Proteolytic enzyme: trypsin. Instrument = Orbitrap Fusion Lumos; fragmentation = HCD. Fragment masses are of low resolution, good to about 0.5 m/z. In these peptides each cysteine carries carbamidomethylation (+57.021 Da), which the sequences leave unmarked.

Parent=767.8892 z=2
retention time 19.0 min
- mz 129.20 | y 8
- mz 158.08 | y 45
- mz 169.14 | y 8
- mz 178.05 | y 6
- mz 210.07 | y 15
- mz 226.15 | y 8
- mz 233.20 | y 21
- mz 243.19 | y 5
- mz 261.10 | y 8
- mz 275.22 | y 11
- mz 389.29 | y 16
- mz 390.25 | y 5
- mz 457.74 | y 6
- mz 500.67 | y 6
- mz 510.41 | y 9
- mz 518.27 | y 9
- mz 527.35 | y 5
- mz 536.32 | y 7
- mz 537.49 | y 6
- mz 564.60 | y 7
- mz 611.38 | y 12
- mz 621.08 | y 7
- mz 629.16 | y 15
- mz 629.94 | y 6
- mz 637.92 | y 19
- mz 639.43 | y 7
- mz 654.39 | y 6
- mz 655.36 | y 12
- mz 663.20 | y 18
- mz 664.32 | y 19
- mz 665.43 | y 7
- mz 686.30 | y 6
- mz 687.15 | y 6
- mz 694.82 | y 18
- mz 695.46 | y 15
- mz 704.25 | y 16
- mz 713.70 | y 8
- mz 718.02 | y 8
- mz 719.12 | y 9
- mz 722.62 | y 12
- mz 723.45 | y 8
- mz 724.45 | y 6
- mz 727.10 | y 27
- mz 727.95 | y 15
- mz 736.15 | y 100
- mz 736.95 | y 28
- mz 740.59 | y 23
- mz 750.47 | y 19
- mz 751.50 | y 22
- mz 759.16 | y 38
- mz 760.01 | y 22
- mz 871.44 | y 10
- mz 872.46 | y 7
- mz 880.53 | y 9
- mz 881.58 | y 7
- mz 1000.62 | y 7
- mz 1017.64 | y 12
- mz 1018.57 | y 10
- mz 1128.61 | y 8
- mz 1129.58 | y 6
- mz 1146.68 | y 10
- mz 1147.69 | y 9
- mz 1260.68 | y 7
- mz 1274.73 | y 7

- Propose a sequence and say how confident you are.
  M(ox)IQEHTDKFNKK
Confidence in the match: secure, 99%

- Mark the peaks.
  129.20 y1-H2O; 233.20 a2; 243.19 b2-H2O; 261.10 b2; 275.22 y2; 389.29 y3 or b3; 518.27 b4; 536.32 y4; 637.92 y10 2+; 655.36 b5; 664.32 y5; 665.43 y5 13C; 694.82 b11 2+ or y11 2+; 759.16 precursor-H2O 2+; 871.44 b7; 872.46 b7 13C; 880.53 y7; 1000.62 y8-NH3; 1017.64 y8; 1146.68 y9; 1147.69 y9 13C; 1260.68 b10; 1274.73 y10